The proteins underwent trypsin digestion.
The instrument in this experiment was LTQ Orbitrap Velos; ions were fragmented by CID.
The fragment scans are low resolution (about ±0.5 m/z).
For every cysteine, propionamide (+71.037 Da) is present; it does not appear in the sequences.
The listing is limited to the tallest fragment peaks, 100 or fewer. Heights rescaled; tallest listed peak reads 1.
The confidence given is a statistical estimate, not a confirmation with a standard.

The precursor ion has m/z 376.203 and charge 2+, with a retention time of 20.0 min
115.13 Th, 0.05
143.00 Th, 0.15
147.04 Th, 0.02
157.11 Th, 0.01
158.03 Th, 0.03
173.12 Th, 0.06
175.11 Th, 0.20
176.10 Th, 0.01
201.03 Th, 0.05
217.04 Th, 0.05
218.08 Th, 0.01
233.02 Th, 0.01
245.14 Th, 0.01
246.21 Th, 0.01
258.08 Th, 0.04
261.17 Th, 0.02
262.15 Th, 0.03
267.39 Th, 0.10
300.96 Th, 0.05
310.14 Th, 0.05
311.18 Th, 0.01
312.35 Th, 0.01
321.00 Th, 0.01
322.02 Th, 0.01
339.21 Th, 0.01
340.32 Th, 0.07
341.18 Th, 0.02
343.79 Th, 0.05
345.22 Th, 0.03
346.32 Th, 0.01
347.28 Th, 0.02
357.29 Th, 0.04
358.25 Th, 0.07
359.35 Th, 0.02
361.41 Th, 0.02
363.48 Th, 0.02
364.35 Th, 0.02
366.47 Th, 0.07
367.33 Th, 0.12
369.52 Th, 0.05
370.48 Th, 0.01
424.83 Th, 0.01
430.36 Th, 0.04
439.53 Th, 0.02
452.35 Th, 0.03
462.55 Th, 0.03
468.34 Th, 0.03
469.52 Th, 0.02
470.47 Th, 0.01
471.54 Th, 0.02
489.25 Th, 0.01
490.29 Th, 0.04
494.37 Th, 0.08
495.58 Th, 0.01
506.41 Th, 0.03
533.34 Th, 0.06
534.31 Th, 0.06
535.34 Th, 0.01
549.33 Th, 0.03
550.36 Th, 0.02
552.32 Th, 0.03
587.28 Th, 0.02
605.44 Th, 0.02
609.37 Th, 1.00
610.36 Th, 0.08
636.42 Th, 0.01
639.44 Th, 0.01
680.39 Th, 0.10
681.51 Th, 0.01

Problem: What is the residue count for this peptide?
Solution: 7 amino acid residues.

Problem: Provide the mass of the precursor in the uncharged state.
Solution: Taking the proton mass 1.00728 off the m/z and then multiplying by 2 gives 750.391 Da.

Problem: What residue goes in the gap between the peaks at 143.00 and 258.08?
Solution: The two peaks differ by 115.08; this matches aspartate (D), residue mass 115.03.

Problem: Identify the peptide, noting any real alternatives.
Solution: AADFTVK
Confidence: 0.99

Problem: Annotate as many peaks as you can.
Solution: 347.28 -> y3 | 494.37 -> y4 | 609.37 -> y5 | 680.39 -> y6 | 143.00 -> b2 | 258.08 -> b3 | 115.13 -> a2 | 367.33 -> precursor-H2O++ | 610.36 -> y5 iso1 | 681.51 -> y6 iso1

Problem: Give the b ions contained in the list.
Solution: b2 and b3.

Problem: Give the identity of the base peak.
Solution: The ion y5 gives the peak at m/z 609.37; it corresponds to the last 5 residues (DFTVK), charge 1+.

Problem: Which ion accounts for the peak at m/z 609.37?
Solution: At m/z 609.37 the ion is y5, which denotes the last 5 residues (DFTVK), charge 1+.

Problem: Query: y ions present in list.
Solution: y3, y4, y5 and y6.